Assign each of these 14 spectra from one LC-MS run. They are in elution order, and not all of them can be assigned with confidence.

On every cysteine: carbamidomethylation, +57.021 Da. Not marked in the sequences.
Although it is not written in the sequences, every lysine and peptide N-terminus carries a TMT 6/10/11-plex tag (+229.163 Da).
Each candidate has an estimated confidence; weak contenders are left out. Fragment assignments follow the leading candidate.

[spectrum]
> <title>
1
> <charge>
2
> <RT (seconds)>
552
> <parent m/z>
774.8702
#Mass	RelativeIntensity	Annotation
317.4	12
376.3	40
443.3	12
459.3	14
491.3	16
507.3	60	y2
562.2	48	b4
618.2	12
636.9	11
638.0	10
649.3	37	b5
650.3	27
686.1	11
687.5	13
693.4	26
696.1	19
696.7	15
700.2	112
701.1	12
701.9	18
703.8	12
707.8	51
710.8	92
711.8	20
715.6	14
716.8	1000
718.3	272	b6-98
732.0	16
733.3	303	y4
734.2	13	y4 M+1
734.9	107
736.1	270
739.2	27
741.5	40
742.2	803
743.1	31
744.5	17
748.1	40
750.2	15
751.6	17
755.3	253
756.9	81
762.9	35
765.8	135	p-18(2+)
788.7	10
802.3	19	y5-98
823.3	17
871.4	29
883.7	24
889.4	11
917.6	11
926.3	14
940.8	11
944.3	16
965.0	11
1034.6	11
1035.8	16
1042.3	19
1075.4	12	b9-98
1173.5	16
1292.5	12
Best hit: SSSASS[Phospho]PEMK
Chance of being right: 98%
Precursor mass error: -3.2 ppm | Protein: Serine/arginine repetitive matrix protein 2 (SRRM2, Q9UQ35) | Protein positions: 1419-1428

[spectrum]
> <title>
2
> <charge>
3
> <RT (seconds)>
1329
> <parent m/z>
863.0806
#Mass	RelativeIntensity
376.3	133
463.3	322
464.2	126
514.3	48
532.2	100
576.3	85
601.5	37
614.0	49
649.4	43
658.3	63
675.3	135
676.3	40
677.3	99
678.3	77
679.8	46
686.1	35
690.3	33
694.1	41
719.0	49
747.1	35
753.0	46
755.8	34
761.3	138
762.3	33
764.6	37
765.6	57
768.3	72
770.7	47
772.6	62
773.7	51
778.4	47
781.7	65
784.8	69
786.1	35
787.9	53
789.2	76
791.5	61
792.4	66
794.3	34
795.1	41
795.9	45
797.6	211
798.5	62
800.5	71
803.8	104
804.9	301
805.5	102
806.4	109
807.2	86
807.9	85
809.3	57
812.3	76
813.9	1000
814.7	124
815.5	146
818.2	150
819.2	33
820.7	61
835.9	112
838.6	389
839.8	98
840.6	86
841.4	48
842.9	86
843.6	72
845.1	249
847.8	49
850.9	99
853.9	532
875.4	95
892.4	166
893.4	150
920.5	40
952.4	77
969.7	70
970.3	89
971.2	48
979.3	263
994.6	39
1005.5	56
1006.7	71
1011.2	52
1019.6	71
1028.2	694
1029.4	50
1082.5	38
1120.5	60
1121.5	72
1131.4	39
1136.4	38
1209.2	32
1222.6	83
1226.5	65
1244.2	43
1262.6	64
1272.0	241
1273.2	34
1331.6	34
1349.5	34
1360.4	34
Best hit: unassigned

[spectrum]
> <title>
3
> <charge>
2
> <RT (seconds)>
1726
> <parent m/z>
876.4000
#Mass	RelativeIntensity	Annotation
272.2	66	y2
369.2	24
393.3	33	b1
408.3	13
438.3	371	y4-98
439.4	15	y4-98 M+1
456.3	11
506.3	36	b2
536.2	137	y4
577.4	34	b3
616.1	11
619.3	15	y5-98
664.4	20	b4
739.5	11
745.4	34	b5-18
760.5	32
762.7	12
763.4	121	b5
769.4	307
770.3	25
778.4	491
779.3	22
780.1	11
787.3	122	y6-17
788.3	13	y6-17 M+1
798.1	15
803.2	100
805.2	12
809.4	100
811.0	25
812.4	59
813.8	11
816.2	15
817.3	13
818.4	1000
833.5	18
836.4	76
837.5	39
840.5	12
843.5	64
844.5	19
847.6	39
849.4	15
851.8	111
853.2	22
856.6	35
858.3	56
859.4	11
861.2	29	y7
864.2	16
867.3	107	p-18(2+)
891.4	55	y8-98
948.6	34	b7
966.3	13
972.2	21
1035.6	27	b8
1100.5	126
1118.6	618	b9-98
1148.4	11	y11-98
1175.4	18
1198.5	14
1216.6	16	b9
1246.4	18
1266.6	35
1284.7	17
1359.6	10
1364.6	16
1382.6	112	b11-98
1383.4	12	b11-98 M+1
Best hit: YIASVQGST[Phospho]PS[Phospho]PR
Chance of being right: 98%
Precursor mass error: -2.3 ppm | Protein: E3 SUMO-protein ligase RanBP2 (RANBP2, P49792) | Protein positions: 11-23

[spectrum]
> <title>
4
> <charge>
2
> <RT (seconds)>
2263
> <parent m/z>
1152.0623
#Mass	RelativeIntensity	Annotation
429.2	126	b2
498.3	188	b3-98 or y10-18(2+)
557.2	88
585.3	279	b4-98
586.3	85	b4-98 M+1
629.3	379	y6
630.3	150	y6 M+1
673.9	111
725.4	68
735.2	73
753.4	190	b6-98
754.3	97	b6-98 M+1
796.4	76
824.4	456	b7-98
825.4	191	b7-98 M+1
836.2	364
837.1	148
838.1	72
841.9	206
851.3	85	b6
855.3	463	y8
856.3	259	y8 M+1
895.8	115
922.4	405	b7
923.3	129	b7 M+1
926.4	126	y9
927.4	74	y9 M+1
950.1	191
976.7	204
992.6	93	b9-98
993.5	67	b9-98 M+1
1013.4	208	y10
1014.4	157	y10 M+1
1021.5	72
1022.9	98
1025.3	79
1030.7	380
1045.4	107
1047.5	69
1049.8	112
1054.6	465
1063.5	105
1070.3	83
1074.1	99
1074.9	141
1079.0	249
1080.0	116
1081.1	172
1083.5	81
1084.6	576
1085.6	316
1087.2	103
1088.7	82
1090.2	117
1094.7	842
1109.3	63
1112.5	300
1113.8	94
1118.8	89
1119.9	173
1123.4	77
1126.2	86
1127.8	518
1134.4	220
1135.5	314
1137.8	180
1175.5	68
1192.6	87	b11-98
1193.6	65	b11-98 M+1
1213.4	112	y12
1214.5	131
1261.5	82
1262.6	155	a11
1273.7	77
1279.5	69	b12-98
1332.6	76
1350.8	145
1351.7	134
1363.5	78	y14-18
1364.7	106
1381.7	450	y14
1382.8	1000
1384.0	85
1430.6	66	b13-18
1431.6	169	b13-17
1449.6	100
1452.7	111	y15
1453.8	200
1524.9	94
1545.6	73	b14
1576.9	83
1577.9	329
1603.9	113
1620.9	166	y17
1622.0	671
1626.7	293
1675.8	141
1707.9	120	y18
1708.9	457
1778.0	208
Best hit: AQS[Phospho]SPAAPASLSAPEPASQAR
Chance of being right: 55%
Other candidates: AQSS[Phospho]PAAPASLSAPEPASQAR (40%)
Protein: Histone deacetylase 7 (HDAC7, Q8WUI4) | Protein positions: 484-504

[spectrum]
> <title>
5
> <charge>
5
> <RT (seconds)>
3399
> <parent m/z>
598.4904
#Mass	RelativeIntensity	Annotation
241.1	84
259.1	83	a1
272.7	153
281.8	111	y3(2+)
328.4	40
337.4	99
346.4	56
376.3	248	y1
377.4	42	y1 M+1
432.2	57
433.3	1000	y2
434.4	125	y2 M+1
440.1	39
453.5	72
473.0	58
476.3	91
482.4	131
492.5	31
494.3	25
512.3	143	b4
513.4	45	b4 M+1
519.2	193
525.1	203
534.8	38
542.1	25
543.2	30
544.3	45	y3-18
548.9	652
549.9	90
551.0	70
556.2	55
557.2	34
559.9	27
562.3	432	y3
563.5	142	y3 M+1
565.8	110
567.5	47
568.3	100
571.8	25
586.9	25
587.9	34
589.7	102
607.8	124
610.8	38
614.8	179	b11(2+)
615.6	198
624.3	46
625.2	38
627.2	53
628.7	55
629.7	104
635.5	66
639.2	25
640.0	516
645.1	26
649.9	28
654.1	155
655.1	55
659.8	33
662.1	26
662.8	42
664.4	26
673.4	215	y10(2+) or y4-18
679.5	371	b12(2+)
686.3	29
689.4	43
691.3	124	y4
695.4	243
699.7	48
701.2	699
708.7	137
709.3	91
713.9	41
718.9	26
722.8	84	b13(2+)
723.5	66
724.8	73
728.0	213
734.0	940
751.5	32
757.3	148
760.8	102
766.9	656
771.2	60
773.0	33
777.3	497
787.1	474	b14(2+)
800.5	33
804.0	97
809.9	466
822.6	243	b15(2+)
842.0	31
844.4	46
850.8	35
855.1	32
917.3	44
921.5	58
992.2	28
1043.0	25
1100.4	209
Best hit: GPGAPGLAHLQESQAGS[Phospho]DTDVEEGK
Chance of being right: 65%
Other candidates: GPGAPGLAHLQESQAGSDT[Phospho]DVEEGK (35%)
Protein: Mediator of DNA damage checkpoint protein 1 (MDC1, Q14676) | Protein positions: 360-384

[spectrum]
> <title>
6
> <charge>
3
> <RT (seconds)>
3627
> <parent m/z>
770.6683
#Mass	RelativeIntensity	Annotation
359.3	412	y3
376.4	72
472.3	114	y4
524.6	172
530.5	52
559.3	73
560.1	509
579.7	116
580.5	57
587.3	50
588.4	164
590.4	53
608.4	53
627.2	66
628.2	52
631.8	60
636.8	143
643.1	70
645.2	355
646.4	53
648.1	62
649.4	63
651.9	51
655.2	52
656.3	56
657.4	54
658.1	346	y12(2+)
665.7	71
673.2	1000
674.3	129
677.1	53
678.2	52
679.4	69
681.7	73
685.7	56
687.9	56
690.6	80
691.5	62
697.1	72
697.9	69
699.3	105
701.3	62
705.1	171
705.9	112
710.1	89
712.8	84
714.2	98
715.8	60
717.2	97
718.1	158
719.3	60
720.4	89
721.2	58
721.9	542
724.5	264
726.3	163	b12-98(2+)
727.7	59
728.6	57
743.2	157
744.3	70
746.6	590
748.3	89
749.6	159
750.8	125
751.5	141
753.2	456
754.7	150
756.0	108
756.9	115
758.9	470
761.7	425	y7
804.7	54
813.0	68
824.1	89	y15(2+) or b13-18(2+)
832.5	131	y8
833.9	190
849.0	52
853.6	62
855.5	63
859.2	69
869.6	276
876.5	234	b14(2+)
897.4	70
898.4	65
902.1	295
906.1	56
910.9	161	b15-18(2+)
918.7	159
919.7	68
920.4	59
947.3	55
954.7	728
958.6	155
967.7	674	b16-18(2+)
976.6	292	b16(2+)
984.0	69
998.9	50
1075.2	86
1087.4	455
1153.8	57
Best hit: LSFSDSESDNS[Phospho]ADSSLPSR
Chance of being right: 25%
Other candidates: LS[Phospho]FSDSESDNSADSSLPSR (20%); LSFSDS[Phospho]ESDNSADSSLPSR (20%); LSFSDSES[Phospho]DNSADSSLPSR (15%)

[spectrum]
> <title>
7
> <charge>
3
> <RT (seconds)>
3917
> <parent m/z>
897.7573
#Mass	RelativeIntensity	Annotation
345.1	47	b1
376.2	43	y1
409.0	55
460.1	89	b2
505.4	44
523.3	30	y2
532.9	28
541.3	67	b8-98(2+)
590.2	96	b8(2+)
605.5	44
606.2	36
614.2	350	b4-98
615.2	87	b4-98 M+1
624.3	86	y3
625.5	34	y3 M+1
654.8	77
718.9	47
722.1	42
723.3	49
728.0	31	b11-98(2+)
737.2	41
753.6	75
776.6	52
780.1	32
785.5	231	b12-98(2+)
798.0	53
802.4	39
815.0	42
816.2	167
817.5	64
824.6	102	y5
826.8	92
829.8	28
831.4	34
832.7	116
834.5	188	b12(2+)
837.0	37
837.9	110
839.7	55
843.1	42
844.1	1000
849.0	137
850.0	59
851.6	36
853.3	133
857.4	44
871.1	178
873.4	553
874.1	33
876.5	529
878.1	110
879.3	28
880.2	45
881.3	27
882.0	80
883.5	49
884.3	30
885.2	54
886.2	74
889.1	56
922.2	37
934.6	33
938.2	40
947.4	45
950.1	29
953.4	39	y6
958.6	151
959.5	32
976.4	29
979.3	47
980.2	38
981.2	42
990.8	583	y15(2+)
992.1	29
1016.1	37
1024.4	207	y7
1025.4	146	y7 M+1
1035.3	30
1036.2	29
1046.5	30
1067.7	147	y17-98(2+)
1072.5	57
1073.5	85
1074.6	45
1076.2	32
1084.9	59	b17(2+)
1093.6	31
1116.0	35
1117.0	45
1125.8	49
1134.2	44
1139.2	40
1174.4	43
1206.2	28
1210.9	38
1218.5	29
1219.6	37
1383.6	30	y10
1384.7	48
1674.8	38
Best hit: DDAT[Phospho]PVRDEPM[Oxidation]DAESITFK
Chance of being right: 99%
Precursor mass error: -1.9 ppm | Protein: E3 ubiquitin-protein ligase RBBP6 (RBBP6, Q7Z6E9) | Protein positions: 981-999

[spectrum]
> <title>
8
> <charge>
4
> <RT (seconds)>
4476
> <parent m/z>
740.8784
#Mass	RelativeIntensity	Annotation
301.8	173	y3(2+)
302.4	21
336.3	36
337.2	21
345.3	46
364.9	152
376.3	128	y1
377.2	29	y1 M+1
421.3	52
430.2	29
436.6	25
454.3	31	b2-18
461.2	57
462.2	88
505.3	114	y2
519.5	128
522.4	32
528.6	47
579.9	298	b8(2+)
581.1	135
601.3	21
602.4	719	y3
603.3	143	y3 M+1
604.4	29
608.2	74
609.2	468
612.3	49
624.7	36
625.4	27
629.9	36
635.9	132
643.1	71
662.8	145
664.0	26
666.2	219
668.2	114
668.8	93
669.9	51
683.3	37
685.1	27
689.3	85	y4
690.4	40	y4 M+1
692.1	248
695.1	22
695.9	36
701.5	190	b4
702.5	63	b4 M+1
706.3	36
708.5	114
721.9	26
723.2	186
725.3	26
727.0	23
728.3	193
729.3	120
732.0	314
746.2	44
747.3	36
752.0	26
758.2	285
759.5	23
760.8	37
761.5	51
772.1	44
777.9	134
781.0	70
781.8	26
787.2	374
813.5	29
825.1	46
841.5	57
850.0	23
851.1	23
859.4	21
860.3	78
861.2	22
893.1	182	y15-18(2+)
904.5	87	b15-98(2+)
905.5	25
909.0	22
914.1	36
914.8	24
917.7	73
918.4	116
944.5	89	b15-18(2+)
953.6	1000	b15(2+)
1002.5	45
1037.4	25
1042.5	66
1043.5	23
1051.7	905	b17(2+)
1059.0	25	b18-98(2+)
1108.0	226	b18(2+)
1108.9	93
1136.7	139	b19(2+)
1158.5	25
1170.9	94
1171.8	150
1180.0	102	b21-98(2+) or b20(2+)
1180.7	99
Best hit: LEQTSVRDPS[Phospho]PEADAPVLGSPEK
Chance of being right: 98%
Precursor mass error: -3.4 ppm | Protein: Protein CASC3 (CASC3, O15234) | Protein positions: 354-376

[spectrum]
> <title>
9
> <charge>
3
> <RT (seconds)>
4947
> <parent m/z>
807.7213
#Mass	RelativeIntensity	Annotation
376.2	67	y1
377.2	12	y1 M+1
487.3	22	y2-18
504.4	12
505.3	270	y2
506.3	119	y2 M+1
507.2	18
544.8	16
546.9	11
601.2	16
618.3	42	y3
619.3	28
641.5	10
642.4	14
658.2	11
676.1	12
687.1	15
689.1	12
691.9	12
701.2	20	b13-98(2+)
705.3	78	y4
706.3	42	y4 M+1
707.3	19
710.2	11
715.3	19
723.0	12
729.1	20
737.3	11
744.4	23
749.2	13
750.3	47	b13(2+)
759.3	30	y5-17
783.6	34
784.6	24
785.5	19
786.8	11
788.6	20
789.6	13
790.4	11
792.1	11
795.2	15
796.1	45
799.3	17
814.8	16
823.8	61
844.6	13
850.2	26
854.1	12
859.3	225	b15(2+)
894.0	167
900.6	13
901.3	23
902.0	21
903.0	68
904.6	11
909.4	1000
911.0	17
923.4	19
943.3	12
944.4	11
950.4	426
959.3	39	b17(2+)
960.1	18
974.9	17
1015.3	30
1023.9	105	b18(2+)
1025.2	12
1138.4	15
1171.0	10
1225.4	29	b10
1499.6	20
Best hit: ANSGGVDLDS[Phospho]SGEFASIEK
Chance of being right: 60%
Other candidates: ANSGGVDLDSS[Phospho]GEFASIEK (30%); ANS[Phospho]GGVDLDSSGEFASIEK (10%)
Protein: Ras-responsive element-binding protein 1 (RREB1, Q92766) | Protein positions: 1165-1183

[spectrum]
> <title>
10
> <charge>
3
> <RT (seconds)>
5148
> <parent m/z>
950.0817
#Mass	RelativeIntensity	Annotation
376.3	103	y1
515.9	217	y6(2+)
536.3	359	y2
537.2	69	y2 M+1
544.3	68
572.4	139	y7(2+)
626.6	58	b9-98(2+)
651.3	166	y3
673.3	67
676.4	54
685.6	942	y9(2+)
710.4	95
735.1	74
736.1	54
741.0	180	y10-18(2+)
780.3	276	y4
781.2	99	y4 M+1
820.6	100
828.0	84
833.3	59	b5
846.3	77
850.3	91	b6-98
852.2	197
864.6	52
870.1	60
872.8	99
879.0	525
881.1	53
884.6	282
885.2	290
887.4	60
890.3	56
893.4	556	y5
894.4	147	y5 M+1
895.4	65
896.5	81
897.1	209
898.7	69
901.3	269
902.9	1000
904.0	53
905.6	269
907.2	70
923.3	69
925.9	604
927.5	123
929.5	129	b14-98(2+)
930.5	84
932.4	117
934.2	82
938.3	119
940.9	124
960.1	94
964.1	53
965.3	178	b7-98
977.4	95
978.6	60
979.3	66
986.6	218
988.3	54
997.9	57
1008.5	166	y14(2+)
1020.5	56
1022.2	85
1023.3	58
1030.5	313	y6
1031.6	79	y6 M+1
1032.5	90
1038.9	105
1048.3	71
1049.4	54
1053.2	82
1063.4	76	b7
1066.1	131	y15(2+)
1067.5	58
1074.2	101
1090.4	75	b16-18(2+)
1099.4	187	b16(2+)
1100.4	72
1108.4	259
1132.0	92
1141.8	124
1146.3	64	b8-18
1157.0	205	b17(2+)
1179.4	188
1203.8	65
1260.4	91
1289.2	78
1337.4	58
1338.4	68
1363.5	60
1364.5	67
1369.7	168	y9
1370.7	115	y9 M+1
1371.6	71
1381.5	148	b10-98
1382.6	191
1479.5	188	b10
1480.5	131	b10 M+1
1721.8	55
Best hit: GYTS[Phospho]DDDTWEPEIHLEDCK
Chance of being right: 70%
Other candidates: GYT[Phospho]SDDDTWEPEIHLEDCK (30%)
Protein: M-phase phosphoprotein 8 (MPHOSPH8, Q99549) | Protein positions: 82-100

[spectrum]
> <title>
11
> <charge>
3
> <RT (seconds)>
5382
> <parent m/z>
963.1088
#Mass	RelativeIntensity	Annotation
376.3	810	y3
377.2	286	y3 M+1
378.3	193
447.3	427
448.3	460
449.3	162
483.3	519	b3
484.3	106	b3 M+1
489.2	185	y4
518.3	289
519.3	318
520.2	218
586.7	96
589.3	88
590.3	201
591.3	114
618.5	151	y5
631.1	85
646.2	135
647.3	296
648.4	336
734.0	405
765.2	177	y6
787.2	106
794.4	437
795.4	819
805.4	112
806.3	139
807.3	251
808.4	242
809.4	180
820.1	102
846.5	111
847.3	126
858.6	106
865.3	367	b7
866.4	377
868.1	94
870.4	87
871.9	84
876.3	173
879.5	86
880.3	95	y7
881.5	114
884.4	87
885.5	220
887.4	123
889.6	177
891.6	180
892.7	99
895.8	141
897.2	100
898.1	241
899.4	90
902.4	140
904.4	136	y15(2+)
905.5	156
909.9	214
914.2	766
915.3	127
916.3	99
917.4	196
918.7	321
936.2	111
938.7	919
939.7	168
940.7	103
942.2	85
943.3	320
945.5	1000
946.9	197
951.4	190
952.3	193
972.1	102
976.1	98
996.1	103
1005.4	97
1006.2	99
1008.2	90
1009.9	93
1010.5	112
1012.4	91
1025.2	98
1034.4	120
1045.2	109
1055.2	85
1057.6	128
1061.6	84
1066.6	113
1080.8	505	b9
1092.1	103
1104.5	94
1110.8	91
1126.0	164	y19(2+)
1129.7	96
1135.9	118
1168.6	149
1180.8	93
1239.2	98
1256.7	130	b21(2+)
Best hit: GPVPGDLSQTSEDQSLS[Phospho]DFEISNR
Chance of being right: 45%
Other candidates: GPVPGDLSQTSEDQS[Phospho]LSDFEISNR (20%); GPVPGDLSQTS[Phospho]EDQSLSDFEISNR (15%); GPVPGDLS[Phospho]QTSEDQSLSDFEISNR (5%)
Protein: Sorting nexin-29 (SNX29, Q8TEQ0) | Protein positions: 632-655

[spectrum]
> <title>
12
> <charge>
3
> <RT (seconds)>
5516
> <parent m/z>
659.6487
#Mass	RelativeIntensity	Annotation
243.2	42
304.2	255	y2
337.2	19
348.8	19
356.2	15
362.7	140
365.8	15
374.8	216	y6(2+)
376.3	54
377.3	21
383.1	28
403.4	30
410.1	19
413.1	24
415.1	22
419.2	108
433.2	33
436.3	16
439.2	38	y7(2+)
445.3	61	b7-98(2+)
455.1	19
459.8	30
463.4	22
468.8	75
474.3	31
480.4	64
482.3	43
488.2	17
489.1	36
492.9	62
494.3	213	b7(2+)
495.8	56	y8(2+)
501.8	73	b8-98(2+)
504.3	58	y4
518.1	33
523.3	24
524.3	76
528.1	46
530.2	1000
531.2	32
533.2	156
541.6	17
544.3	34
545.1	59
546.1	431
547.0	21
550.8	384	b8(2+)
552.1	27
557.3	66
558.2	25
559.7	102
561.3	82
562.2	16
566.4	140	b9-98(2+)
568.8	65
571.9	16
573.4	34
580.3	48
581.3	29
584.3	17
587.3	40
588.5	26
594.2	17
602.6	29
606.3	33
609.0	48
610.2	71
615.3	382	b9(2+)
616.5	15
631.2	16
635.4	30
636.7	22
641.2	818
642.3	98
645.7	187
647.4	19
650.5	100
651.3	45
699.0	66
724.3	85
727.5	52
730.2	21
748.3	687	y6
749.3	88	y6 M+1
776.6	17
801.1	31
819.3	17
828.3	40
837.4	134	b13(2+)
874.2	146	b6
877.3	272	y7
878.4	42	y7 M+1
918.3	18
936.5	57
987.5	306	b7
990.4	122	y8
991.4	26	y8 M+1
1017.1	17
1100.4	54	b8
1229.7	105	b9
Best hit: SSSTS[Phospho]DILEPFTVER
Chance of being right: 30%
Other candidates: SSST[Phospho]SDILEPFTVER (20%); SSS[Phospho]TSDILEPFTVER (20%); SS[Phospho]STSDILEPFTVER (15%)
Protein: Ral GTPase-activating protein subunit alpha-1 (RALGAPA1, Q6GYQ0) | Protein positions: 795-809

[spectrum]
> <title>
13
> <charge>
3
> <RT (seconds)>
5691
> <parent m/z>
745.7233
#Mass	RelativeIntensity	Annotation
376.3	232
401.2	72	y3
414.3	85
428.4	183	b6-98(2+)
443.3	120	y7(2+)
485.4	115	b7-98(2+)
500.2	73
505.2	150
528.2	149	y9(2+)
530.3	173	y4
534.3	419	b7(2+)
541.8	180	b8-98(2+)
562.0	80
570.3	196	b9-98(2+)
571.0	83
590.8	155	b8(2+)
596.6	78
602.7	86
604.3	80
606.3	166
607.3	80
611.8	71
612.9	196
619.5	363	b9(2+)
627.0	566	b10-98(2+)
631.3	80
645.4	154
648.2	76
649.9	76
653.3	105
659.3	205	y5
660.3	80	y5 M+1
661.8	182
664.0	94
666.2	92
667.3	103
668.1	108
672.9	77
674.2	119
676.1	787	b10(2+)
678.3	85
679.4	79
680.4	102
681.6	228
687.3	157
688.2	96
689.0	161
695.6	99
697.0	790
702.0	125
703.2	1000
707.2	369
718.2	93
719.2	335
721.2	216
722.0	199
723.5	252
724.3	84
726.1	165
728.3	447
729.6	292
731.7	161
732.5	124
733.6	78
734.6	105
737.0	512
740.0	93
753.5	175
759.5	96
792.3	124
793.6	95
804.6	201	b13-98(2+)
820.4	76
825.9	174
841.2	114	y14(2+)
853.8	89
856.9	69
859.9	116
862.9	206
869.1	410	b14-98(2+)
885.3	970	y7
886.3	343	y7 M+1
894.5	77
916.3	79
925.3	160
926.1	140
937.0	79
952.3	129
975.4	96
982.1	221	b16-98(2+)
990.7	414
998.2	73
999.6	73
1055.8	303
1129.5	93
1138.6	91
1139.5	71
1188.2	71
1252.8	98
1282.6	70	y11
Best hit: ASS[Phospho]RLENLGIPEEELLR
Chance of being right: 50%
Other candidates: AS[Phospho]SRLENLGIPEEELLR (50%)
Protein: Protein Dr1 (DR1, Q01658) | Protein positions: 104-120

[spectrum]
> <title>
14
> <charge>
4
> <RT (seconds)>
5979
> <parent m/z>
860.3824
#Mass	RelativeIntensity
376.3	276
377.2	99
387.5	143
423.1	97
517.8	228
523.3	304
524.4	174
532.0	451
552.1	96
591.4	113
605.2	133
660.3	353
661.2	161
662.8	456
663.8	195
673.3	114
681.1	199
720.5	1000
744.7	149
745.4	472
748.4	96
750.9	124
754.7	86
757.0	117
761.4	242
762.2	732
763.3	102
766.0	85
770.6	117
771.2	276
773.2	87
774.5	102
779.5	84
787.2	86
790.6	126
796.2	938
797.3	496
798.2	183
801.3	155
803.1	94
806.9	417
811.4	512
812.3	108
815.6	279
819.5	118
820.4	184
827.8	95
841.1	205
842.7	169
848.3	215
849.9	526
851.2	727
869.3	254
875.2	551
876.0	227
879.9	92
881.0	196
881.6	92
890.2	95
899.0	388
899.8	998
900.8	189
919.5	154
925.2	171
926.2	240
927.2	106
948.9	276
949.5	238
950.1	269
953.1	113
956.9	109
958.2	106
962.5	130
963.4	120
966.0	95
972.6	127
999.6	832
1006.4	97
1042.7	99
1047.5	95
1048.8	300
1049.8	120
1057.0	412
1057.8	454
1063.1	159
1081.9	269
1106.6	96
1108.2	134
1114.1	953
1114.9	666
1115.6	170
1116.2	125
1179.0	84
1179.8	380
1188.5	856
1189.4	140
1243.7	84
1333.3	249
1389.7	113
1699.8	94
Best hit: unidentified

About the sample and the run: Source species: Homo sapiens. Sample conditions: strain: HEK293T; material: cells; extract: phosphopeptide enrichment (Fe-NTA); fraction: 4. The digestion used trypsin. Setup: Orbitrap Fusion Lumos, CID. Fragment tolerance: 0.5 m/z.